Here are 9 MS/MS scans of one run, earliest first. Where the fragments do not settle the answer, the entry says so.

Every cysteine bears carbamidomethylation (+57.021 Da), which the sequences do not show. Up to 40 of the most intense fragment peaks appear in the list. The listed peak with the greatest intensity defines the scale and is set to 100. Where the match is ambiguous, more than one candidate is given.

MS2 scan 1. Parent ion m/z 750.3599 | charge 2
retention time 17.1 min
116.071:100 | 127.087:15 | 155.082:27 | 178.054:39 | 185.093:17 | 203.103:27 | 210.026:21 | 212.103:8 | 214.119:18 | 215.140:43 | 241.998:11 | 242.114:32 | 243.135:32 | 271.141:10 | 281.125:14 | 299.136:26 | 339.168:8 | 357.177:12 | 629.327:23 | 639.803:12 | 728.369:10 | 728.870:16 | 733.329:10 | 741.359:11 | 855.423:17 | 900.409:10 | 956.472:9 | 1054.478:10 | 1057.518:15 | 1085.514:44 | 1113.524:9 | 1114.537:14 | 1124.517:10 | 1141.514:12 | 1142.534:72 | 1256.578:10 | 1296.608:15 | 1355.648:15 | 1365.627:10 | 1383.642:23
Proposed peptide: IETERPETEGPGSP with an M+1 precursor
Estimated probability: 0.99
What each peak is: {"116.071": "y1", "1142.534": "b10", "1085.514": "b9", "215.140": "a2", "242.114": "y3-18", "243.135": "b2", "203.103": "y2", "155.082": "internal GP", "299.136": "internal GPGS", "1383.642": "b13", "629.327": "b5", "855.423": "b7", "185.093": "y2-18", "1296.608": "b12", "1057.518": "a9", "127.087": "internal GP-28", "1355.648": "a13", "1114.537": "a10", "639.803": "b12-18(2+)", "357.177": "y4", "1124.517": "b10-18", "1365.627": "b13-18", "1256.578": "y12", "956.472": "b8", "212.103": "internal GPG", "339.168": "y4-18"}

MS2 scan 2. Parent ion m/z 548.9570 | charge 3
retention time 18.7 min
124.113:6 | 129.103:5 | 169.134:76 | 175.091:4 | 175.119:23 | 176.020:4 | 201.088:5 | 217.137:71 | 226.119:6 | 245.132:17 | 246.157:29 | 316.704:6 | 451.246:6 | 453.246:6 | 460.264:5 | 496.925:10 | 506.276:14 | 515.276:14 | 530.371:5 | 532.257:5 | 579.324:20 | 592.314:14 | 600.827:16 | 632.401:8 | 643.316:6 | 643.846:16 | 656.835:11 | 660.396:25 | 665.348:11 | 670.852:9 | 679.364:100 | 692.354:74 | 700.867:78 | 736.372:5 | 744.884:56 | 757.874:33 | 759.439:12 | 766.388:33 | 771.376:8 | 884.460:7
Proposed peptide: IMAEK(carb)QLQAERER
Estimated probability: 0.80
What each peak is: {"700.867": "y11(2+)", "692.354": "y11-17(2+)", "217.137": "a2", "757.874": "y12-17(2+)", "766.388": "y12(2+)", "175.119": "y1", "245.132": "b2", "600.827": "y9(2+)", "515.276": "y8(2+)", "506.276": "y8-18(2+)", "592.314": "y9-17(2+)", "656.835": "y10-17(2+)", "665.348": "y10(2+)", "771.376": "y6-17", "884.460": "y7-17", "451.246": "y7(2+)", "643.316": "y5-17", "201.088": "internal AE", "460.264": "y3"}

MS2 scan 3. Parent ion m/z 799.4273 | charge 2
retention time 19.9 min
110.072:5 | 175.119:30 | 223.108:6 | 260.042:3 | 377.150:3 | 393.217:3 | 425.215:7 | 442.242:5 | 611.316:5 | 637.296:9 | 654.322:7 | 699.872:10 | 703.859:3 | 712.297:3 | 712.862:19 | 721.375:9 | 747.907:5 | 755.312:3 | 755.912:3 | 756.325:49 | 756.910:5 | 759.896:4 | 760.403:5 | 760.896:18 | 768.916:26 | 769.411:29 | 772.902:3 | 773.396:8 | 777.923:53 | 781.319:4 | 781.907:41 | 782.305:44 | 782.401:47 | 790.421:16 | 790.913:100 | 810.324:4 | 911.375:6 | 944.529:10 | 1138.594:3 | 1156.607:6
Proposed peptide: (carb)-RLEPDEVGRQTVR
Estimated probability: 0.35
What each peak is: {"790.913": "precursor-17(2+)", "175.119": "y1", "790.421": "precursor-18(2+)", "699.872": "y12(2+)", "944.529": "y8", "637.296": "b5-17", "654.322": "b5", "425.215": "b3-17", "1156.607": "y10", "442.242": "b3", "703.859": "b12-17(2+)", "1138.594": "y10-18"}

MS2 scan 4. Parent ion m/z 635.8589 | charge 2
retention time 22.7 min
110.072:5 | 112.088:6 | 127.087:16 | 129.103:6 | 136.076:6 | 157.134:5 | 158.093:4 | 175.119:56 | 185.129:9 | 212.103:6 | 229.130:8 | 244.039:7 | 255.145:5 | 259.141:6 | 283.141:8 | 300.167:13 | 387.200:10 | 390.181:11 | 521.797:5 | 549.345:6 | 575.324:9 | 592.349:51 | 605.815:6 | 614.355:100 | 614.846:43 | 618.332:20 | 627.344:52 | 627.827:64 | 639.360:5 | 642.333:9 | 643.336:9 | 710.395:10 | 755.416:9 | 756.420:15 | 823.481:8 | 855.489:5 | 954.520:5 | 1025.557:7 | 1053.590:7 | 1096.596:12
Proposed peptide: (carb)-GKAMLALRPDR
Estimated probability: 0.20
Close rivals: GK(carb)AMLALRPDR - 0.15
Positional isomers that this scan does not fully resolve.
What each peak is for the first candidate: {"175.119": "y1", "627.344": "precursor-17(2+)", "300.167": "b3", "1096.596": "b10", "387.200": "y3", "229.130": "b2", "823.481": "y7-17", "283.141": "b3-17", "1025.557": "y9-17", "212.103": "b2-17", "112.088": "Imm-R-17", "521.797": "y9(2+)", "639.360": "y5-17", "954.520": "y8-17", "158.093": "y1-17"}

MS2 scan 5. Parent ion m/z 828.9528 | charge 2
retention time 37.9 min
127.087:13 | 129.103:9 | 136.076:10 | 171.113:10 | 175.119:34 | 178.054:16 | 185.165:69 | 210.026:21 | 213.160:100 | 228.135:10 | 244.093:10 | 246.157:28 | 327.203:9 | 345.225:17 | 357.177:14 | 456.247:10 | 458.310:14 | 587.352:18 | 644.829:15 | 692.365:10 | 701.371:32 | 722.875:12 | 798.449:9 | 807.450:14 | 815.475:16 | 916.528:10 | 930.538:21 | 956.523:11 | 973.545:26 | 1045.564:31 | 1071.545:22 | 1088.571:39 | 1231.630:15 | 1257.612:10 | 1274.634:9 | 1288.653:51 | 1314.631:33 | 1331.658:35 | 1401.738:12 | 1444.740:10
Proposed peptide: VLIGGENGTGKE(co2)LVAR
Estimated probability: 0.25
What each peak is: {"213.160": "b2", "185.165": "a2", "1088.571": "y10", "1331.658": "y13", "175.119": "y1", "1314.631": "y13-17", "246.157": "y2", "1071.545": "y10-17", "345.225": "y3", "357.177": "internal IGGE", "458.310": "y4", "722.875": "y14(2+)", "956.523": "y9-18", "1444.740": "y14", "244.093": "internal EN", "171.113": "internal IG", "1257.612": "y12-17", "228.135": "internal IGG", "1274.634": "y12", "798.449": "y7-18"}

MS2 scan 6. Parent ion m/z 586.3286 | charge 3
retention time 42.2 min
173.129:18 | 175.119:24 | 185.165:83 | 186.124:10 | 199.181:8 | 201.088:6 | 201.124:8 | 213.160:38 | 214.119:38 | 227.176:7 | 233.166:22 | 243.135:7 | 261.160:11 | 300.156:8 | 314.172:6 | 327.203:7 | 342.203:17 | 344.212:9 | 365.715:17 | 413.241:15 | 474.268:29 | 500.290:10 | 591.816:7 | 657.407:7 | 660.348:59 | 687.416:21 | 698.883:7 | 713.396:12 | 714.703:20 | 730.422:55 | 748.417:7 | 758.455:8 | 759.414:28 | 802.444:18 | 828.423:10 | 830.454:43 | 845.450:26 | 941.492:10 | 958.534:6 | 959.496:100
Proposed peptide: FLVTLTGEHTGALGAIR with an M+1 precursor
Estimated probability: 0.70
What each peak is: {"175.119": "y1", "233.166": "a2", "261.160": "b2", "758.455": "y8", "657.407": "y7", "591.816": "y12(2+)", "748.417": "y15(2+)", "698.883": "y14(2+)"}

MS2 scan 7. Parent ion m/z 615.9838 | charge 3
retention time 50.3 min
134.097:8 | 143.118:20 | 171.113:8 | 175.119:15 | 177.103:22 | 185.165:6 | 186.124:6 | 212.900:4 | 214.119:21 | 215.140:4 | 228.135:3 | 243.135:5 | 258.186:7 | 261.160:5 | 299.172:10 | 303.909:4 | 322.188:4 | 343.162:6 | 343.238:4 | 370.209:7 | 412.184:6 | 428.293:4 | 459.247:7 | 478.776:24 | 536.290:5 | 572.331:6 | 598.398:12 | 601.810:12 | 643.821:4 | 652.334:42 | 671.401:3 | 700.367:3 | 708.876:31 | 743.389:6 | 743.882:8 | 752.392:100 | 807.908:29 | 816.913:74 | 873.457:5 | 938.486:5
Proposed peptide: (carb)-GLESLTMDREVLHFR
Estimated probability: 0.85
What each peak is: {"752.392": "y12(2+)", "816.913": "y13(2+)", "652.334": "y10(2+)", "708.876": "y11(2+)", "807.908": "y13-18(2+)", "478.776": "y7(2+)", "214.119": "b2", "175.119": "y1", "601.810": "y9(2+)", "743.882": "y12-17(2+)", "459.247": "y3", "186.124": "a2", "743.389": "y12-18(2+)", "572.331": "y4", "343.162": "b3", "412.184": "b4-18", "873.457": "y14(2+)", "536.290": "y8(2+)", "243.135": "internal LE", "215.140": "internal LT", "643.821": "y10-17(2+)", "322.188": "y2", "671.401": "y5", "700.367": "y11-17(2+)"}

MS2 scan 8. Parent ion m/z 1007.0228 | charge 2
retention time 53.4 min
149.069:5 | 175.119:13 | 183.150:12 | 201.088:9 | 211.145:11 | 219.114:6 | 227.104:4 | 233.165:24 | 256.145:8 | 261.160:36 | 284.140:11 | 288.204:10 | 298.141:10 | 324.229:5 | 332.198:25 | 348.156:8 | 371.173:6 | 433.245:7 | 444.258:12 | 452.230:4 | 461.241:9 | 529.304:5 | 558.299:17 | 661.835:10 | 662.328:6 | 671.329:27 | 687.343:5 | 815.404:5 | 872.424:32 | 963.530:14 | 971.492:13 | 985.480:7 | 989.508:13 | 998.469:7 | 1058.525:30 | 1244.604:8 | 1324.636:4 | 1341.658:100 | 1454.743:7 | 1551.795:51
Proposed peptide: LFAEPLPWSVGQENPTAR with an M+1 precursor
Estimated probability: 0.99
What each peak is: {"1341.658": "y12", "1551.795": "y14", "261.160": "b2", "872.424": "y8", "1058.525": "y10", "671.329": "y12(2+)", "332.198": "b3", "233.165": "a2", "558.299": "b5", "175.119": "y1", "971.492": "y9", "444.258": "y4", "183.150": "internal PL-28", "284.140": "internal PW", "211.145": "internal PL", "298.141": "internal AEP", "201.088": "internal AE", "461.241": "b4", "256.145": "internal PW-28", "1244.604": "y11", "348.156": "internal FAE", "433.245": "a4", "1454.743": "b13", "371.173": "internal PWS", "662.328": "y12-18(2+)", "219.114": "internal FA", "815.404": "y7", "687.343": "y6", "227.104": "internal EP", "1324.636": "y12-17"}

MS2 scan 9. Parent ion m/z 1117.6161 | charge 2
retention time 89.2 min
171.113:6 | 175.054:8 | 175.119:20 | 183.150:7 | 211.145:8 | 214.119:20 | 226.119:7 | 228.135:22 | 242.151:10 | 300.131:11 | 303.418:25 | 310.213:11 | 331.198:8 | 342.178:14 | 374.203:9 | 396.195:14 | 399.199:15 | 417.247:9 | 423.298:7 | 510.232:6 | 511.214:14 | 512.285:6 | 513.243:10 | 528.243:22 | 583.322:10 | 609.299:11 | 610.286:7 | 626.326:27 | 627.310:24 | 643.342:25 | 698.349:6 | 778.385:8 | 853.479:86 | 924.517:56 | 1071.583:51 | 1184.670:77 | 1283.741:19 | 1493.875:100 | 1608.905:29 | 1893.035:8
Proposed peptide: (carb)-AVQGNLDPLVLFAPLPEIER
Estimated probability: 0.85
What each peak is: {"1493.875": "y13", "853.479": "y7", "1184.670": "y10", "924.517": "y8", "1071.583": "y9", "1608.905": "y14", "626.326": "b6", "643.342": "y5", "228.135": "internal VQ", "214.119": "b2", "175.119": "y1", "1283.741": "y11", "399.199": "b4", "342.178": "b3", "300.131": "internal QGN", "310.213": "internal PLV", "609.299": "b6-17", "513.243": "b5", "417.247": "y3", "211.145": "internal PL", "1893.035": "y17", "183.150": "internal PL-28", "423.298": "internal PLVL"}

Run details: Species of origin: Candidatus Nitrospira inopinata. Cleavage enzyme: trypsin. Setup: Q Exactive HF, HCD.